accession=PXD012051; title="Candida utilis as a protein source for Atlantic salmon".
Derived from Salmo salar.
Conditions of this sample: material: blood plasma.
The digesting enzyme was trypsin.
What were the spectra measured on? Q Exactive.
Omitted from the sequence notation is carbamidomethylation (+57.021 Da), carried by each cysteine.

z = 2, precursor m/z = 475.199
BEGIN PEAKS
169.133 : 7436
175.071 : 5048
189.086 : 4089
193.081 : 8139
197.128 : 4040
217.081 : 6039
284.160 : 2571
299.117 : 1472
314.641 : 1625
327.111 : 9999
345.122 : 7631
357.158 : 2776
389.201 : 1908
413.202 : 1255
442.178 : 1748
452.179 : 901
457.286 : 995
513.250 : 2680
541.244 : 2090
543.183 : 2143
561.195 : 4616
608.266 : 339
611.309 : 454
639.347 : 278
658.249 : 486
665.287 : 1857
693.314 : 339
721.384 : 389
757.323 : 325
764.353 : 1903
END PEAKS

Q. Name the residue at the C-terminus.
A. S, that is, serine.

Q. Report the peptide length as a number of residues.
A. It has 9 residues.

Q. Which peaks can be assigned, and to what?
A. 327.111: internal-PSC-H2O, 193.081: y2, 345.122: internal-PSC, 217.081: b2, 175.071: y2-H2O, 561.195: b5, 189.086: a2, 357.158: internal-CPV, 284.160: internal-PVS, 543.183: b5-H2O, 541.244: internal-PSCPV, 389.201: y4, 442.178: internal-PSCP, 658.249: b6, 757.323: b7

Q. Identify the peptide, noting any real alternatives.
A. TDPSCPVSS, probability 98%

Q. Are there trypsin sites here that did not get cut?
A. No, none.